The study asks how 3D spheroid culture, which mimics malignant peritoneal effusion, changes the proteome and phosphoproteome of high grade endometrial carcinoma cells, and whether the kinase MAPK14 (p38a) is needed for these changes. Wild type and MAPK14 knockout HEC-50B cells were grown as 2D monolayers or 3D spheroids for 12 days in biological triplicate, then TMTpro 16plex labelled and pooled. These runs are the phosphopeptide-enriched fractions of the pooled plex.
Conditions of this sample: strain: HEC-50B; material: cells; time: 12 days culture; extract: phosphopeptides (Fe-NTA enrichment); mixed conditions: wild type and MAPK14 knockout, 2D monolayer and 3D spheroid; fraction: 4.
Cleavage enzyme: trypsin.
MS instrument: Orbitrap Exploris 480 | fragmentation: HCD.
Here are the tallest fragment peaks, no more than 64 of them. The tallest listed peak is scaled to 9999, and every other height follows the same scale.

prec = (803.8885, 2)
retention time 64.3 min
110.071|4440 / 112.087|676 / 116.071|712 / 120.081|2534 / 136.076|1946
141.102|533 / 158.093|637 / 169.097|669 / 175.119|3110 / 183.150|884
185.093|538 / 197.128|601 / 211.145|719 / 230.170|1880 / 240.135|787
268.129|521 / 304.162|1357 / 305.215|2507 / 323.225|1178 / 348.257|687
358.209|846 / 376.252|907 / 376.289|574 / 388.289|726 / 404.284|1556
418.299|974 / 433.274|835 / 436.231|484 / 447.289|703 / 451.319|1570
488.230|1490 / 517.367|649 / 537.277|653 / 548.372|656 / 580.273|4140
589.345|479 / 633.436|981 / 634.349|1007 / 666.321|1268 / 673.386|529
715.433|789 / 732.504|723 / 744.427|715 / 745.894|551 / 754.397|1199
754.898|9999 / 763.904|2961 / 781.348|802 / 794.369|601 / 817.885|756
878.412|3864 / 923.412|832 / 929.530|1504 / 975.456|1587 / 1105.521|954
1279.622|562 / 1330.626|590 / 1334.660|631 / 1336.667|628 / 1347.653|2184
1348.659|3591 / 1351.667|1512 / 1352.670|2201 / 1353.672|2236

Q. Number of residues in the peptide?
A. A total of 10 residues.

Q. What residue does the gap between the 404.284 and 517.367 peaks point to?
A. Gap: 113.083 | Match: leucine or isoleucine (L/I) | Residue mass: 113.084

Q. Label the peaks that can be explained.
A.
mz,ion
175.12,y1
304.16,y2
580.27,y4
794.37,y6
923.41,y7
404.28,b1
517.37,b2
158.09,y1-NH3
1105.52,y9-H3PO4
715.43,b4-H3PO4
929.53,b6-H3PO4
376.29,a1
754.90,precursor-H3PO4^2
112.09,R-NH3 immonium
120.08,F immonium
305.22,tag ion

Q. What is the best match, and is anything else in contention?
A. [TMTpro]-VLS[Phospho]EVDFEER (99%)

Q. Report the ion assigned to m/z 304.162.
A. The peak at m/z 304.162 is assigned to y2, which represents the last 2 residues (ER), charge 1+.

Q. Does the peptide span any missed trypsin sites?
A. No missed cleavages.

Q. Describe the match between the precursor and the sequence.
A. Theoretical m/z = 803.8879, thus error = +0.8 ppm.